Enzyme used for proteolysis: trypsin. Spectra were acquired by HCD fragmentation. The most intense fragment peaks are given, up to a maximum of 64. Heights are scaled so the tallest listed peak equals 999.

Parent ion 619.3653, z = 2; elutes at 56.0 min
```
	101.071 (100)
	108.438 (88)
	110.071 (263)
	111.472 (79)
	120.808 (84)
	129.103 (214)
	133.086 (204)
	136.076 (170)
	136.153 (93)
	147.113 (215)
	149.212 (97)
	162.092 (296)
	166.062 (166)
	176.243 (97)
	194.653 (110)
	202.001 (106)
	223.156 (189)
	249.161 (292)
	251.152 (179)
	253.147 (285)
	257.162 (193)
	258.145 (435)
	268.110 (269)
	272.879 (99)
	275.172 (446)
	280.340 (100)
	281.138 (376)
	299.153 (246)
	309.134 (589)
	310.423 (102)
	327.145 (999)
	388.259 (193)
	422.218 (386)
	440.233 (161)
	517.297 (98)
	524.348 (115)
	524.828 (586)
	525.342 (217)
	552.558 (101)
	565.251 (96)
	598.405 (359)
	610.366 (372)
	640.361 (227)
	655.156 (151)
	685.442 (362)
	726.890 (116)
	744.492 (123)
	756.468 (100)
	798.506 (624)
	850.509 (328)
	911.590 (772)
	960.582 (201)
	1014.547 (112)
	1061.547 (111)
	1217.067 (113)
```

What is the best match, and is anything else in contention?
(+42.01)-FHLISPLIQK
How sure: 0.99
Alternative assignments: none found

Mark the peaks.
101.071 Imm-Q | 110.071 Imm-H | 129.103 y1-18 | 147.113 y1 | 162.092 a1 | 223.156 internal HL-28 | 251.152 internal HL | 257.162 y2-18 | 258.145 y2-17 | 275.172 y2 | 299.153 a2 | 309.134 b2-18 | 327.145 b2 | 388.259 y3 | 422.218 b3-18 | 440.233 b3 | 524.828 y9^2 | 610.366 prec-18^2 | 798.506 y7 | 911.590 y8

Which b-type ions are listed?
b2 and b3.